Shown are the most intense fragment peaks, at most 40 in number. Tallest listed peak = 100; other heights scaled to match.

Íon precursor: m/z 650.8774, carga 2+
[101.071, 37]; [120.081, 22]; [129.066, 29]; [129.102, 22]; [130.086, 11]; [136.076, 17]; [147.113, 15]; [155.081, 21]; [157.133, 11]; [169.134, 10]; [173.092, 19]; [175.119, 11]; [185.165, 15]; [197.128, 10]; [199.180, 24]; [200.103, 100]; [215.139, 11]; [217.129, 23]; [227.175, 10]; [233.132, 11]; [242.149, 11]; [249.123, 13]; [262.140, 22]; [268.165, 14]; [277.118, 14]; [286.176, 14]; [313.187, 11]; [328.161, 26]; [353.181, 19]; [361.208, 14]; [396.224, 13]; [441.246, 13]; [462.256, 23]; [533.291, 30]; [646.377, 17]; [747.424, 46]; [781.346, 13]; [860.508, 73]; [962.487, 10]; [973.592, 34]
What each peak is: 147.113 y(1), 262.140 y(2), 361.208 y(3), 462.256 y(4), 533.291 y(5), 646.377 y(6), 747.424 y(7), 860.508 y(8), 973.592 y(9), 129.066 b(2), 200.103 b(3), 328.161 b(4), 441.246 b(5), 129.102 y(1)-18, 130.086 y(1)-17, 101.071 a(2), 155.081 int. AT-18, 173.092 int. AT, 197.128 int. LT-18, 199.180 int. IL-28, 215.139 int. LT, 227.175 int. IL, 242.149 int. QI, 268.165 int. TLA-18, 286.176 int. TLA, 313.187 int. AQI
Peptide call: GAAQILTLATVDK
Confidence: firm
Could also be: nothing close
Chemical formula: C57H101N15O19
Share of listed intensity explained: 76%
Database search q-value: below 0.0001
Protein match: UDP-glucuronosyltransferase (LOC127351803, A0A8P4KL29)
Neutral mass: 1299.740 Da
Residues the ladder does not order: G1-A2

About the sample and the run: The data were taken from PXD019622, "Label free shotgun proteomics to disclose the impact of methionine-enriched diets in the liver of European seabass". Species of origin: Dicentrarchus labrax. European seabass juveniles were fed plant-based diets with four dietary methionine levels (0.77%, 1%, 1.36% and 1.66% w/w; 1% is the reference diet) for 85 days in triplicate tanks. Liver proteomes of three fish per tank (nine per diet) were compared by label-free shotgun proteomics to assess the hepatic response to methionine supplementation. Experimental condition: material: liver; time: 85 days of feeding. Proteins were cut into peptides with trypsin. MS/MS acquired on Q Exactive.